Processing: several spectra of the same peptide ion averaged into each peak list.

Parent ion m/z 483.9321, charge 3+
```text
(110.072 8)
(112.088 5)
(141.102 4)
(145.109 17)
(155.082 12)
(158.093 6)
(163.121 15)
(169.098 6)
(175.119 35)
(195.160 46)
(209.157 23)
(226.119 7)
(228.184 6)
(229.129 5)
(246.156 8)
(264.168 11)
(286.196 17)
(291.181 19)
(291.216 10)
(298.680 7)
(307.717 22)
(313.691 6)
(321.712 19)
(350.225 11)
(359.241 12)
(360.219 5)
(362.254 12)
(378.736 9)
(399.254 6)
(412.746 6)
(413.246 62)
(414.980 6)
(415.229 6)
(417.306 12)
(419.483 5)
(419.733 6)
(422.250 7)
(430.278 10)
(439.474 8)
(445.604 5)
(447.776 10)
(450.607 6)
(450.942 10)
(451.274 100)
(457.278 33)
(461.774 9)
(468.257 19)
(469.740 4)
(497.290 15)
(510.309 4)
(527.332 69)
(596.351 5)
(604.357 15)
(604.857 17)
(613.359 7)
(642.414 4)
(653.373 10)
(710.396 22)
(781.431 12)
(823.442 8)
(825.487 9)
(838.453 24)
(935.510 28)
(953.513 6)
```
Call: [iTRAQ4plex]-K[iTRAQ4plex]PGAGGS[Phospho]PALAR (almost certain)
Mods: an iTRAQ 4-plex tag on the N-terminus, an iTRAQ 4-plex tag on K1 and phosphorylation on S7 | Theoretical neutral mass: 1448.7744 Da | Explained intensity: 67% | Bond coverage: 10 of 11 | Source protein: MAP7 domain-containing protein 1 (Map7d1, A2AJI0) | Protein's organism: Mus musculus | Stretches of unproven order: P2-G3
Interpreted peaks: 175.12 (y1), 246.16 (y2), 359.24 (y3), 430.28 (y4), 527.33 (y5), 264.17 (y5^2+), 417.31 (b1), 209.16 (b1^2+), 286.20 (b3^2+), 642.41 (b4), 321.71 (b4^2+), 350.23 (b5^2+), 378.74 (b6^2+), 158.09 (y1-17), 229.13 (y2-17), 413.25 (y4-17), 510.31 (y5-17), 596.35 (y6-98), 298.68 (y6-98^2+), 653.37 (y7-98), 710.40 (y8-98), 781.43 (y9-98), 838.45 (y10-98), 419.73 (y10-98^2+), 935.51 (y11-98), 468.26 (y11-98^2+), 825.49 (b7-98), 461.77 (b8-98^2+), 497.29 (b9-98^2+), 451.27 (p-98^3+), 141.10 (int. PA-28), 155.08 (int. PG), 169.10 (int. PA), 226.12 (int. PGA), 112.09 (immonium R-17), 145.11 (intact tag)

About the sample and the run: Source organism: Mus musculus. The method of fragmentation was HCD.